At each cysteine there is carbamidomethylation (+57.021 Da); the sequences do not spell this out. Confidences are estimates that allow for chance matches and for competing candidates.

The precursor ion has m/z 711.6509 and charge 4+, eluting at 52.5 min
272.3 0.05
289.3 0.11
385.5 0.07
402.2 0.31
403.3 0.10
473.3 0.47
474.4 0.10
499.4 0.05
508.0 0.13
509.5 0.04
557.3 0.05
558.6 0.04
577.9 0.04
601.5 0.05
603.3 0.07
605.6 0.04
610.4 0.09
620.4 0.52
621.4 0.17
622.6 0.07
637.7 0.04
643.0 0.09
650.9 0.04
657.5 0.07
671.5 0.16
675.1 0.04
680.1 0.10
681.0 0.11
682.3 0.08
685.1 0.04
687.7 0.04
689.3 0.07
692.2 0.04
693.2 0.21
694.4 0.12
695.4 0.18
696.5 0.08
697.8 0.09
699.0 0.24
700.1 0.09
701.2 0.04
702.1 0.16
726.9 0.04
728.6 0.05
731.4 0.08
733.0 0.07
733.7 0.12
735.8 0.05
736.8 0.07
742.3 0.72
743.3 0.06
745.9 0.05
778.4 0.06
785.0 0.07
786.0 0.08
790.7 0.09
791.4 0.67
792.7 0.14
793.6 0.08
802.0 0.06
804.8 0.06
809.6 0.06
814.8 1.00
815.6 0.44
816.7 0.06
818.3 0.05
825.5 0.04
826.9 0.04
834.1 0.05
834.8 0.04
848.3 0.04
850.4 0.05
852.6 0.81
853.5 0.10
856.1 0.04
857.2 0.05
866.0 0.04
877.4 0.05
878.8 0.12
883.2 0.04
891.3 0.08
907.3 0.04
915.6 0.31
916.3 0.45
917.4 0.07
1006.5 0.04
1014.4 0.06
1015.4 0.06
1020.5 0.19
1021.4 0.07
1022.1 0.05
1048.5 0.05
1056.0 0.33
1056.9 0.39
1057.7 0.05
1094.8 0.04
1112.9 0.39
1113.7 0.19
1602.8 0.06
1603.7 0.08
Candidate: (+42.01)-ASTVRPSFSLGNETLKVPLALFALNR
Match confidence: 99%
Lower-ranked matches: -
PTMs: acetylation on the N-terminus; Chemical formula: C129H211N35O37; Mass error: +1.4 ppm; Intensity explained: 55%; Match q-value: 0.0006; Protein's organism: Mus musculus; Precursor neutral mass: 2842.574 Da
Matched peaks:
y2 289.3
y3 402.2
y4 473.3
y5 620.4
y9++ 508.0
y10 1113.7
y13++ 728.6
y16++ 878.8
y19+++ 702.1
b5 557.3
b15 1602.8
b15++ 802.0
b16++ 866.0
b17++ 915.6
b18+++ 643.0
b19++ 1020.5
b19+++ 681.0
b20++ 1056.0
b21++ 1112.9
b21+++ 742.3
b22+++ 791.4
b23+++ 814.8
b24+++ 852.6
y5-NH3 603.3
y3 isotope 403.3
y4 isotope 474.4
y5 isotope 621.4
b15 isotope 1603.7

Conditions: The sample under study is from Mus musculus. Experimental condition: run type: fraction series; material: bone marrow-derived macrophage conditioned medium; medium: serum-free medium; time: 24 hours culture; extract: SDS-PAGE gel slices, in-gel trypsin digest. The proteins were cleaved with trypsin. The spectra were recorded on LTQ Orbitrap. Fragment tolerance: 0.5 m/z.